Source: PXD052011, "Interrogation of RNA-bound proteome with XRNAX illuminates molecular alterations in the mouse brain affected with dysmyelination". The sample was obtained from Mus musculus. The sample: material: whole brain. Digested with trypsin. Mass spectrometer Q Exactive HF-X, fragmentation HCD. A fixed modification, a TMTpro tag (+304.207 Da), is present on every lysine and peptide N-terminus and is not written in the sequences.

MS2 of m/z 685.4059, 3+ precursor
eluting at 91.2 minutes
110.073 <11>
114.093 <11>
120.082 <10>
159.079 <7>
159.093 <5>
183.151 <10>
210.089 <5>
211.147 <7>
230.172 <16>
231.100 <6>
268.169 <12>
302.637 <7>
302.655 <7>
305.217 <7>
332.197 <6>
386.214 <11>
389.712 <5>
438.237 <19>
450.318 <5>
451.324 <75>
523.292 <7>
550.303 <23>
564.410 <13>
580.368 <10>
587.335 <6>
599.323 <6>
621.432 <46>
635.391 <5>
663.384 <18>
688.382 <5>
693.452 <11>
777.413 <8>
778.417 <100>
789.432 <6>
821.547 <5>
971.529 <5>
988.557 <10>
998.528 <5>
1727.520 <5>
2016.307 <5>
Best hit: NMIDPLGTSSLGLK
Confidence in the match: 0.99
Alternatives: none close
Formula: C78[13C]14H158N18[15N]4O27S; Precursor mass error: +10.7 ppm; Bonds covered: 8 of 13; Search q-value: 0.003; Protein: Sodium- and chloride-dependent glycine transporter 2 (Slc6a5, Q761V0); Residues: 774-787; Organism: Mus musculus; Neutral mass: 2053.196 Da; Residues the ladder does not order: N1-M2, P5-L6, G7-S9, S10-L11
Peak annotations:
y1	451.324
y2	564.410
y3	621.432
y5	821.547
b2	550.303
b3	663.384
b4	778.417
b6	988.557
b6-17	971.529
a3	635.391
int GT	159.079
int PL-28	183.151
int PL	211.147
int PLG	268.169
cleaved tag	305.217